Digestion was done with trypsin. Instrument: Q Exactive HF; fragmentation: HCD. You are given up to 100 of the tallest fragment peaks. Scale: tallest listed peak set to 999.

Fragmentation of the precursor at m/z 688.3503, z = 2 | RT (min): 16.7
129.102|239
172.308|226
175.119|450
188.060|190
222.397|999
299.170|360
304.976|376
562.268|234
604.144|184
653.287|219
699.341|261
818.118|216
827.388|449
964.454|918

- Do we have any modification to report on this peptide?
  Yes. Reportable: carbamidomethylation on C8.

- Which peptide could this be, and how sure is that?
  #1 QGLIHQHC[+57.0215]QVR, almost certain, 99%

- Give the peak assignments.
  {"y1 +R": 175.119, "y4 +C[+57.0215]QV": 562.268, "y5 +H": 699.341, "y6 +Q": 827.388, "y7 +H": 964.454, "b3 +QGL": 299.170}

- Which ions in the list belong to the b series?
  b3.

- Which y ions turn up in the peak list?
  y1, y4, y5, y6 and y7.